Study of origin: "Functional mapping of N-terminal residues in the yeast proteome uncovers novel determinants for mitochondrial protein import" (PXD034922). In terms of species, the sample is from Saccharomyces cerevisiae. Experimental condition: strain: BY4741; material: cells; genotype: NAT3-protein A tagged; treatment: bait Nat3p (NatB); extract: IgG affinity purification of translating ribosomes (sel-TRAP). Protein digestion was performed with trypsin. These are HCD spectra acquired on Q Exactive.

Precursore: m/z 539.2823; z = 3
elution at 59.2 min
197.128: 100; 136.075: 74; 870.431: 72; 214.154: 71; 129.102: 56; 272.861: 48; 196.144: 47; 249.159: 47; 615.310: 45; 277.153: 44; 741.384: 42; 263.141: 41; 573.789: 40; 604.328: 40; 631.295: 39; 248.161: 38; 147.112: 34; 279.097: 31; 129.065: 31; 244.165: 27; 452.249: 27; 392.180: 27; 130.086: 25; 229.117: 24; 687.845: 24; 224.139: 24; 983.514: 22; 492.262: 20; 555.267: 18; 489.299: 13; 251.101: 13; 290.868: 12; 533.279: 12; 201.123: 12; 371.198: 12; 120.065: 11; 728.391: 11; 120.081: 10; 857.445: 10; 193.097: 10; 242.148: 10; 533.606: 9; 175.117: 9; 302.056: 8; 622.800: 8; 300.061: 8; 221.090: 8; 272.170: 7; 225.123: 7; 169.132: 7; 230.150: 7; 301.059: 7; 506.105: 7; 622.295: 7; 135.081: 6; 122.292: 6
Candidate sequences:
  QILDYIEHDLQTK | 99%
Chemical formula: C72H114N18O24 | Calculated mass: 1614.8253 Da | Mass error: -0.2 ppm | Bonds covered: 10 of 12 | Protein match: Serine/threonine-protein kinase TOR1 (TOR1, P35169) | Position in protein: 429-441 | Protein's organism: Saccharomyces cerevisiae
Peak labels: 129.102 y(1)-H2O+, 130.086 y(1)-NH3+, 136.075 Y immonium, 147.112 y(1)+, 201.123 int(LD-CO), 214.154 a(2)+, 224.139 b(2)-H2O+, 225.123 b(2)-NH3+, 229.117 int(LD), 230.150 y(2)-H2O+, 242.148 b(2)+, 248.161 y(2)+, 249.159 int(YI-CO), 251.101 int(DY-CO), 277.153 int(YI), 279.097 int(DY), 371.198 y(6)++, 392.180 int(LDY), 452.249 b(4)-H2O+, 489.299 y(4)+, 492.262 y(8)++, 533.279 prec-H2O+++, 533.606 prec-NH3+++, 555.267 b(9)-H2O++, 573.789 y(9)++, 604.328 y(5)+, 615.310 b(5)-H2O+, 622.295 y(10)-H2O++, 622.800 y(10)-NH3++, 631.295 y(10)++, 687.845 y(11)++, 728.391 b(6)-H2O+, 741.384 y(6)+, 857.445 b(7)-H2O+, 870.431 y(7)+, 983.514 y(8)+